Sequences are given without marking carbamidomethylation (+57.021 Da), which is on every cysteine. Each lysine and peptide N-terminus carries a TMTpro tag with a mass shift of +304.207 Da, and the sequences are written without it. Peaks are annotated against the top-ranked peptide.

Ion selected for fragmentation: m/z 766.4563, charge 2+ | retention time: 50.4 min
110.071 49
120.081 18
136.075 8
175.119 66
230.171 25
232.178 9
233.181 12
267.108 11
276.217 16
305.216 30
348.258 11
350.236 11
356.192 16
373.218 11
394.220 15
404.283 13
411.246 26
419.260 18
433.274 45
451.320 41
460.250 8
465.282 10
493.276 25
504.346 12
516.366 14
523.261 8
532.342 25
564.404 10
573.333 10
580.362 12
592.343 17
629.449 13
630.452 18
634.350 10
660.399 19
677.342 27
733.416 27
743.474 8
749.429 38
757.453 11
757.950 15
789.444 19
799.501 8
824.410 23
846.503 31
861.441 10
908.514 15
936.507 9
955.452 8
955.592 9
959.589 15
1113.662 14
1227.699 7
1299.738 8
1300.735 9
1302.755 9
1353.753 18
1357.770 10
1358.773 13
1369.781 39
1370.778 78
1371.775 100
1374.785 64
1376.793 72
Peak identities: {"y1": 175.12, "y3": 373.22, "y4": 460.25, "y5": 573.33, "y7": 799.50, "y9": 955.59, "y11": 1113.66, "b1": 419.26, "b4": 634.35, "b5": 733.42, "b6": 846.50, "b7": 959.59, "y3-NH3": 356.19, "precursor-H2O^2": 757.45, "precursor-NH3^2": 757.95, "tag ion": 305.22}
Best match: NGTGVLILSPTR, 0.90
Mods: only the fixed ones
Molecular formula: C61[13C]7H119N17[15N]2O20
Error: -4.8 ppm
Intensity explained: 22%
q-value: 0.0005
Neutral mass: 1530.898 Da
Residues whose order the peaks leave open: G2-T3, P10-T11

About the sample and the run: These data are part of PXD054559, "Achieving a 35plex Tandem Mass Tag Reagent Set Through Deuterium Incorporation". The biological material was derived from Homo sapiens. Conditions of this sample: material: cells. Protease: trypsin. Tandem mass spectra were obtained by HCD.